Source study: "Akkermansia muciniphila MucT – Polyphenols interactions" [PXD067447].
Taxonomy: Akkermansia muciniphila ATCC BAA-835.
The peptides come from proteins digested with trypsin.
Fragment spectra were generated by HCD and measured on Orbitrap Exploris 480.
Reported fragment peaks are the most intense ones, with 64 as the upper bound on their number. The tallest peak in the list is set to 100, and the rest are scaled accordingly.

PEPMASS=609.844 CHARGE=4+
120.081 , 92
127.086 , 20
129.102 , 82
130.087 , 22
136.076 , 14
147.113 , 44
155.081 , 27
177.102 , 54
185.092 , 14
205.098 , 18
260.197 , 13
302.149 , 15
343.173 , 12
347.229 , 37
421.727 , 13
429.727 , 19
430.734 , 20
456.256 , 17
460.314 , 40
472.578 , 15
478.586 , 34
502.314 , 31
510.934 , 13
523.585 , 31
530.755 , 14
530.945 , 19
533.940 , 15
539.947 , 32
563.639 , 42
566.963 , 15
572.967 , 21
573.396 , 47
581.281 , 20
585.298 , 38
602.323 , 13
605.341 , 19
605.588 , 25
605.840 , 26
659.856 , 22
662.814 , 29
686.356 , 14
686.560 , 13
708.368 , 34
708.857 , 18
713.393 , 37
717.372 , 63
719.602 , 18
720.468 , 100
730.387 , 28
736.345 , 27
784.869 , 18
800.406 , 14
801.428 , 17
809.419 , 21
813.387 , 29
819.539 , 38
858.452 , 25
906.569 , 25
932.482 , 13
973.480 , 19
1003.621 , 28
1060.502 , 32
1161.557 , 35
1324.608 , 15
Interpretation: RGEIEKFQTTKDPSVFLLSLK - 99%
Modified residues: none; Molecular formula: C111H182N28O33; Explained intensity: 62%; Bond coverage: 15 of 20; Protein: Non-specific serine/threonine protein kinase (Amuc_1769, B2UMN1); Location: 1053-1073; Species: Akkermansia muciniphila; Residues the ladder does not order: R1-E3, Q8-K11
Fragment assignments: imm(F) at 120.081, y1-H2O at 129.102, y1-NH3 at 130.087, y1 at 147.113, internal-PS at 185.092, y2 at 260.197, b3 at 343.173, y3 at 347.229, b7-H2O++ at 421.727, b7++ at 430.734, b4 at 456.256, y4 at 460.314, b12+++ at 478.586, y9++ at 502.314, b13+++ at 510.934, b14+++ at 539.947, b15+++ at 572.967, y5 at 573.396, b5 at 585.298, prec-H2O++++ at 605.341, prec-NH3++++ at 605.588, prec-NH3++++ isotope at 605.840, b11++ at 659.856, b12-H2O++ at 708.368, b12-NH3++ at 708.857, b6 at 713.393, b12++ at 717.372, y6 at 720.468, b14-H2O++ at 800.406, b14++ at 809.419, y7 at 819.539, y8 at 906.569, b16++ at 932.482, y9 at 1003.621
Likely also present: GFGPFYTSDGAGEHFLK, 3+, precursor 610.62. Ions: b2 at 205.098, y6 at 730.387, y7 at 801.428, y8 at 858.452, y9 at 973.480, y10 at 1060.502, y11 at 1161.557